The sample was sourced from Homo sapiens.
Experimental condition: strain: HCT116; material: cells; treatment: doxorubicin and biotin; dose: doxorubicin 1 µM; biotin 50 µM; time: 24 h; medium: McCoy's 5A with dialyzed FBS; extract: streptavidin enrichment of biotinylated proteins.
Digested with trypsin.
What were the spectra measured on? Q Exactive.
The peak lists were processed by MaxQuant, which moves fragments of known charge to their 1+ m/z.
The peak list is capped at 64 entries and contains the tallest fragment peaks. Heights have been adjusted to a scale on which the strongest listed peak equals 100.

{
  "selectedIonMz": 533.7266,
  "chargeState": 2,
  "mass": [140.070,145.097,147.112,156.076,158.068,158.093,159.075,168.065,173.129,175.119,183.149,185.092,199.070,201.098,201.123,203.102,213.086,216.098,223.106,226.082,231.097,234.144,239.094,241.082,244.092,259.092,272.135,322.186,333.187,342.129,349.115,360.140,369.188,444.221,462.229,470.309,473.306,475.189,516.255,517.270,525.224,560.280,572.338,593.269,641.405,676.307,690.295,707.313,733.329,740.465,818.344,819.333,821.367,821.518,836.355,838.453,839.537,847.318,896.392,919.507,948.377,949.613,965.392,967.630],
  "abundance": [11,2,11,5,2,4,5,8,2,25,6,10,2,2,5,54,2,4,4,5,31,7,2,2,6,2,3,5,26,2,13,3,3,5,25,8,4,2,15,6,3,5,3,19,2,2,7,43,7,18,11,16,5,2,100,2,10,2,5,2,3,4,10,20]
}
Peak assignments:
mz,ion
175.119,y1+ +R
333.187,y3+ +GT
462.229,y4+ +E
593.269,y5+ +M
707.313,y6+ +N
836.355,y7+ +E
965.392,y8+ +E
231.097,b2+ +TE
360.140,b3+ +E
158.093,y1-NH3+
444.221,y4-H2O+
223.106,y4-NH3++
818.344,y7-H2O+
819.333,y7-NH3+
948.377,y8-NH3+
213.086,b2-H2O+
342.129,b3-H2O+
203.102,a2+
159.075,int. GT
216.098,int. EN-CO
226.082,int. EN-H2O
241.082,int. EE-H2O
244.092,int. EN
259.092,int. EE
Leading candidate: TEENMEGTR [0.99]
Mods: none
Chemical formula: C40H67N13O19S
Bonds covered: 7 of 8
Taxon: Homo sapiens
Measured neutral mass: 1065.439 Da
Order taken from the database: G7-T8